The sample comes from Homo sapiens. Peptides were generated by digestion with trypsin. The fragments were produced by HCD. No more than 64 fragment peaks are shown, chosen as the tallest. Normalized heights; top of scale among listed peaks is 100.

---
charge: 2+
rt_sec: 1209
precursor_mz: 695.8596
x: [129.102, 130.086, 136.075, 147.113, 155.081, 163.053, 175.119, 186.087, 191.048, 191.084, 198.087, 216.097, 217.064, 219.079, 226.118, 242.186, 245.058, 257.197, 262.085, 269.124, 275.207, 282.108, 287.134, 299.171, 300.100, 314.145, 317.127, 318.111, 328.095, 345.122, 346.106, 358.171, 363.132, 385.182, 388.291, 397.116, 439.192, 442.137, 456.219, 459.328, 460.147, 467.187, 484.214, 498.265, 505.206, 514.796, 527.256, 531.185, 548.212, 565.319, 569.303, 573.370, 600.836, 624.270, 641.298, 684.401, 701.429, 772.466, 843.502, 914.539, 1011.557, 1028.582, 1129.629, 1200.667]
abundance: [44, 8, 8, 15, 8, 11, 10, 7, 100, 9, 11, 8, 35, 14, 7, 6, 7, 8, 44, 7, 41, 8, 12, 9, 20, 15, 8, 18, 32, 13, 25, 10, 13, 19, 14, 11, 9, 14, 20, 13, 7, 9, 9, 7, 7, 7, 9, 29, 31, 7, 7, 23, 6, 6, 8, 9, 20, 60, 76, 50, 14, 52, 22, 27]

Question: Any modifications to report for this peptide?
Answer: Yes. Modification(s): carbamylation on the N-terminus and oxidation on M1.

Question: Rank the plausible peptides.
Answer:
  [Carbamyl]-M[Oxidation]ATNAAAQNAIKK	0.99

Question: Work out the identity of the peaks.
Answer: 129.102 [y1-H2O]; 130.086 [y1-NH3]; 147.113 [y1]; 163.053 [a1]; 186.087 [internal NA]; 191.048 [b1]; 198.087 [b2-CH4SO]; 216.097 [internal TN]; 242.186 [internal IK]; 257.197 [y2-H2O]; 262.085 [b2]; 269.124 [internal ATN-H2O]; 275.207 [y2]; 287.134 [internal ATN]; 299.171 [internal NAI]; 314.145 [internal AQN]; 345.122 [b3-H2O]; 358.171 [internal ATNA]; 363.132 [b3]; 385.182 [internal AAQN]; 388.291 [y3]; 459.328 [y4]; 460.147 [b4-NH3]; 484.214 [b5-CH4SO]; 514.796 [y10++]; 531.185 [b5-NH3]; 548.212 [b5]; 565.319 [y11++]; 573.370 [y5]; 600.836 [y12++]; 684.401 [y6-NH3]; 701.429 [y6]; 772.466 [y7]; 843.502 [y8]; 914.539 [y9]; 1011.557 [y10-NH3]; 1028.582 [y10]; 1129.629 [y11]; 1200.667 [y12]

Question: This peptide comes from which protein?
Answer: Talin-1 (TLN1, Q9Y490), residues 899 to 911.

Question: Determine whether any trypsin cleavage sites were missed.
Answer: 1, after K12.

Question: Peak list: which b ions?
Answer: b1, b2, b3 and b5.